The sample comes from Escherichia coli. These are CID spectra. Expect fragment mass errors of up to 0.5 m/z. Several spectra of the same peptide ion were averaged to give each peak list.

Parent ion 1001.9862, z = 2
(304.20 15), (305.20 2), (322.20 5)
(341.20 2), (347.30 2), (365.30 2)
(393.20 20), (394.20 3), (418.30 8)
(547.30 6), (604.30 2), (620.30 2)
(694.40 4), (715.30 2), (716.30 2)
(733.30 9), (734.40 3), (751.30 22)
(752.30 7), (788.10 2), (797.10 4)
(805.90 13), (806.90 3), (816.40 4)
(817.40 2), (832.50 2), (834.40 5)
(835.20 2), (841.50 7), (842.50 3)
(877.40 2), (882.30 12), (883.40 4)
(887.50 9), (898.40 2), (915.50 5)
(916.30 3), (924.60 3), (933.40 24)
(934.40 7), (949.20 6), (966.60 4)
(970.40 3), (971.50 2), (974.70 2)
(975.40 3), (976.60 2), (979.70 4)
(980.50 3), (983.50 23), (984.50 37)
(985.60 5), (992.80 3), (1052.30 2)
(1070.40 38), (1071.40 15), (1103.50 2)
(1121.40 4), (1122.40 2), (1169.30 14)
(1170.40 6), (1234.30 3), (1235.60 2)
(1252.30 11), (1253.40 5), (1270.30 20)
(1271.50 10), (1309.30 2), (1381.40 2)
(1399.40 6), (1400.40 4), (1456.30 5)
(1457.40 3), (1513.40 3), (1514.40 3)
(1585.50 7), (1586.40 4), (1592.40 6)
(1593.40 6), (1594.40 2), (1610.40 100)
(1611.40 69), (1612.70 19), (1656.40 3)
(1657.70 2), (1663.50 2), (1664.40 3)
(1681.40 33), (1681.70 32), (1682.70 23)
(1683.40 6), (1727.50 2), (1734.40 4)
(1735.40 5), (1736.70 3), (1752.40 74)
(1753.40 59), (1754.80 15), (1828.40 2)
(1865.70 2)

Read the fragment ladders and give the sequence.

The neutral mass calculated from the precursor m/z 1001.9862 and charge 2+ is 2001.958 Da.

y series | from C-terminus | start H2O + H+ (19.018):
y(n) 347.30: +328.28 = a gap (residues unknown)
y(n) 418.30: +71.00 = A
y(n) 547.30: +129.00 = E
y(n) 694.40: +147.10 = F
y(n) 751.30: +56.90 = G
y(n) 882.30: +131.00 = M
y(n) 983.50: +101.20 = T
y(n) 1070.40: +86.90 = S
y(n) 1169.30: +98.90 = V
y(n) 1270.30: +101.00 = T
y(n) 1610.40: +340.10 = a gap (residues unknown)
y(n) 1681.40: +71.00 = A
y(n) 1752.40: +71.00 = A
Beyond the last y ion, up to the whole peptide (MH+): 250.57 = a gap that may be C + F, or H + L/I, or S + Y (this step gives no order)

b-ion series, N-terminus onward, starting at 1.007 (a proton):
b(n) 322.20: +321.19 = a gap (residues unknown)
b(n) 393.20: +71.00 = A
b(n) 604.30: +211.10 = a gap that may be N + P (this step gives no order)
b(n) 733.30: +129.00 = E
b(n) 834.40: +101.10 = T
b(n) 933.40: +99.00 = V
b(n) 1121.40: +188.00 = a gap that may be G + M, or S + T (this step gives no order)
b(n) 1252.30: +130.90 = M
b(n) 1585.50: +333.20 = a gap that may be F + W, or M(+15.99) + W (this step gives no order)

Sequence with mass gaps: [250.57 Da]AA[211.10 Da]ETVSTMGFEA[328.28 Da].

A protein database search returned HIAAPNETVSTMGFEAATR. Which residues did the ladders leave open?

250.57 Da is HI, whose residues add up to 250.143.
211.10 Da is PN, whose residues add up to 211.096.
328.28 Da is ATR, whose residues add up to 328.186.
The whole peptide comes to 2001.958 Da, against 2001.958 measured.

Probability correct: 99%
Annotated peaks:
1610.40	y15
1752.40	y17
1611.40	y15 iso1
1753.40	y17 iso1
1070.40	y10
1681.40	y16
933.40	b9
983.50	y9
751.30	y7
393.20	b4
1270.30	y12
304.20	b3-H2O
1071.40	y10 iso1
1169.30	y11
805.90	y15++
882.30	y8
1252.30	b12
1271.50	y12 iso1
733.30	b7
418.30	y4
934.40	b9 iso1
841.50	y16++
752.30	y7 iso1
1585.50	b15
1170.40	y11 iso1
547.30	y5
322.20	b3
915.50	b9-H2O
834.40	b8
694.40	y6
883.40	y8 iso1
1121.40	b11
1586.40	b15 iso1
816.40	b8-H2O
394.20	b4 iso1
716.30	b7-NH3
1103.50	b11-H2O
347.30	y3
1235.60	b12-NH3
1052.30	y10-H2O
604.30	b6
1122.40	b11 iso1
715.30	b7-H2O